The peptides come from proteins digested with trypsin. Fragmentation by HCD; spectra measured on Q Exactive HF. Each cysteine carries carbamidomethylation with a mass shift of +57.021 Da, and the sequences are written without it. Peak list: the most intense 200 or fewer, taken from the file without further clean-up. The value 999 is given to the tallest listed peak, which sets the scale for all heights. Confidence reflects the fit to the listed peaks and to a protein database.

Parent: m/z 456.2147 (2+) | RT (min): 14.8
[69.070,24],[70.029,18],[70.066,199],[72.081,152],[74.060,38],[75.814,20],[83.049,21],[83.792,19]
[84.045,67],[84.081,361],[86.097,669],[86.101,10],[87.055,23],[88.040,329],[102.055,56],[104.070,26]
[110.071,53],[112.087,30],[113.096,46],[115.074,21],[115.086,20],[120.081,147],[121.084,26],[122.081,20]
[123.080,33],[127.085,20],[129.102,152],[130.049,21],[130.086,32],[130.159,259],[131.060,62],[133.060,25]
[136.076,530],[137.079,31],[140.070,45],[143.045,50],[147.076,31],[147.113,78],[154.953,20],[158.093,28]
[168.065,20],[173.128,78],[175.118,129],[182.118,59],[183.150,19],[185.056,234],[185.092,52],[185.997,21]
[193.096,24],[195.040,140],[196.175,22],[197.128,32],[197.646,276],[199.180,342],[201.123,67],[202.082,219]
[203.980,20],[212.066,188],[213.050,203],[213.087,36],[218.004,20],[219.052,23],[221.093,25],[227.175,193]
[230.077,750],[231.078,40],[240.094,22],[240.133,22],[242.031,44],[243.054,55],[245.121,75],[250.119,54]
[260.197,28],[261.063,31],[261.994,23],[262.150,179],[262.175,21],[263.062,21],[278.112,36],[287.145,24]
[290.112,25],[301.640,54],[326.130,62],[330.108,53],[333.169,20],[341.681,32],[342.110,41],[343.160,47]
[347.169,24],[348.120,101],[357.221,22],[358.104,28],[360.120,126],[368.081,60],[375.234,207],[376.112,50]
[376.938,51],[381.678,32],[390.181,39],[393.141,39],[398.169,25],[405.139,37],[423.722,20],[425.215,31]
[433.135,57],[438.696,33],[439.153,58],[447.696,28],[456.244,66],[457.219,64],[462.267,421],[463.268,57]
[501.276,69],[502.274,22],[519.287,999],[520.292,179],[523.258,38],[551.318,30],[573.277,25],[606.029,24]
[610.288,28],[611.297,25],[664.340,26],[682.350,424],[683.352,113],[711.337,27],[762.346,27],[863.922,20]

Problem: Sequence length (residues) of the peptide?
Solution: The peptide is 8 residues long.

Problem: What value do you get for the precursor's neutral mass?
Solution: M = (m/z − 1.00728) × 2 = 910.415 Da.

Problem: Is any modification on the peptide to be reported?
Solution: No, none.

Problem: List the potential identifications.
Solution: DNYGSLSR
Certainty: 0.99
Runners-up: none close

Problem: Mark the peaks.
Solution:
175.12  y1 +R
262.15  y2 +S
375.23  y3 +L
462.27  y4 +S
519.29  y5 +G
682.35  y6 +Y
341.68  y6++
230.08  b2 +DN
393.14  b3 +Y
158.09  y1-NH3
245.12  y2-NH3
357.22  y3-H2O
501.28  y5-H2O
664.34  y6-H2O
333.17  y6-NH3++
212.07  b2-H2O
213.05  b2-NH3
376.11  b3-NH3
433.14  b4-NH3
88.04  a1
202.08  a2
447.70  parent-NH3++
173.13  int SL-CO
193.10  int YG-CO
201.12  int SL
221.09  int YG
250.12  int NY-CO
278.11  int NY
86.10  imm. L/I
87.06  imm. N
112.09  imm. R-NH3
136.08  imm. Y
137.08  imm. Y isotope
231.08  b2 isotope
463.27  y4 isotope
520.29  y5 isotope
683.35  y6 isotope